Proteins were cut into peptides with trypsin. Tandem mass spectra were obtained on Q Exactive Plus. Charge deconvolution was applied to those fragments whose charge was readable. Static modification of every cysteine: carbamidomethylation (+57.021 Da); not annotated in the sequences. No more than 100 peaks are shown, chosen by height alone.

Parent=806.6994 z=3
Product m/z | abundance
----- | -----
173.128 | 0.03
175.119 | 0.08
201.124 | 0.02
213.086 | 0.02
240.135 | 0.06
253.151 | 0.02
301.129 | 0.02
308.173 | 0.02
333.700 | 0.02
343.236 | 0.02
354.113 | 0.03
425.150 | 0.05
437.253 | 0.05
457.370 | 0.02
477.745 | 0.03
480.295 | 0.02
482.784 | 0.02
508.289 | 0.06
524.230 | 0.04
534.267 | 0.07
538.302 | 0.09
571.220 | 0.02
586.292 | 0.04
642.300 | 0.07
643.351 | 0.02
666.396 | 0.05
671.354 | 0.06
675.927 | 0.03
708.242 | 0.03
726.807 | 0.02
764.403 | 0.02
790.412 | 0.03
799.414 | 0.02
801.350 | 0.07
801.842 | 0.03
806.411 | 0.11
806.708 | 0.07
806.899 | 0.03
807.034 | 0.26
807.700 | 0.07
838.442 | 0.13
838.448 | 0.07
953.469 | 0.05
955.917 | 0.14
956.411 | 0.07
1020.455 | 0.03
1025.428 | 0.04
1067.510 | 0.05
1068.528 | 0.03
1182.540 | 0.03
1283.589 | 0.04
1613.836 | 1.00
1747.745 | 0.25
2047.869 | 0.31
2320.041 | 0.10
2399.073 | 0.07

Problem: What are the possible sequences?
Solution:
- VTGLHYFSDDTDNDGDKTYVR (confidence 0.99)

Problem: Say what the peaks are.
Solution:
2047.869	y(17)
1747.745	y(15)
955.917	y(16)++
838.442	y(7)
538.302	y(4)
175.119	y(1)
534.267	y(9)++
642.300	y(11)++
956.411	y(16)++ isotope
240.135	b(3)-H2O
508.289	b(5)
671.354	b(6)
1067.510	y(9)
437.253	y(3)
953.469	y(8)
666.396	y(5)
1283.589	y(11)
173.128	a(2)
1182.540	y(10)
308.173	internal-GLH
480.295	a(5)
301.129	internal-HY
764.403	y(6)-NH3
201.124	b(2)
333.700	y(5)++

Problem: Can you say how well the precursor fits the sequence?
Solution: Expected m/z 806.6997; deviation -0.3 ppm.